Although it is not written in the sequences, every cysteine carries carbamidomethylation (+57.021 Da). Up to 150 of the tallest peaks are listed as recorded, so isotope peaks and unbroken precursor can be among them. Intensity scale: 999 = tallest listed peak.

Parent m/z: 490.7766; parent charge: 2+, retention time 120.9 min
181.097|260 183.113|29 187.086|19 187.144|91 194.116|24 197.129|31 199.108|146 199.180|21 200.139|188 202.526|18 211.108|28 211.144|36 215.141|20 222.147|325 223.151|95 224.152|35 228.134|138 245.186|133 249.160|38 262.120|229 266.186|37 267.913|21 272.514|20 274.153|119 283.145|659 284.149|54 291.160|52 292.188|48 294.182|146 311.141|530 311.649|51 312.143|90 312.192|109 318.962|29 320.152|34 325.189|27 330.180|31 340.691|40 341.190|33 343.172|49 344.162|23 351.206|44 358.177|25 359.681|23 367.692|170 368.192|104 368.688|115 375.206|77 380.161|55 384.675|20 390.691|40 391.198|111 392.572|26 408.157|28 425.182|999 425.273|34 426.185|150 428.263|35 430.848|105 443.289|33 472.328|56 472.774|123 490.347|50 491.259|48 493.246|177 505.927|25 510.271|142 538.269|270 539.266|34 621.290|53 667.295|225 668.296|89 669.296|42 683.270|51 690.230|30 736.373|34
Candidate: YFNLPTIL (0.75); or something unlisted (0.25)
Annotated peaks: 245.19 = y2+ | 283.15 = a2+ | 284.15 = a2+ isotope | 294.18 = int. LPT-H2O | 311.14 = b2+ | 312.14 = b2+ isotope | 312.19 = int. LPT | 325.19 = int. NLP | 375.21 = int. FNL | 408.16 = b3-NH3+ | 425.18 = b3+ | 425.27 = y4-H2O+ | 426.19 = b3+ isotope | 443.29 = y4+ | 510.27 = a4+ | 538.27 = b4+ | 736.37 = b6+

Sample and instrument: Proteomics of empty E. coli prey bdelloplasts left after predation by a Bdellovibrio bacteriovorus mutant lacking the MIDAS adhesin gene bd0875. The aim was to show that predator proteins secreted during failed invasion remain in the dead prey. A single enriched sample was analysed. Conditions of this sample: organism: Escherichia coli prey with Bdellovibrio bacteriovorus predator; strain: B. bacteriovorus HD100 Δbd0875 on E. coli S17-1; material: empty bdelloplasts enriched by Percoll gradient; genotype: predator deletion of bd0875 (MIDAS adhesin). Digestion of the proteins employed trypsin. Data were collected with HCD fragmentation on Q Exactive.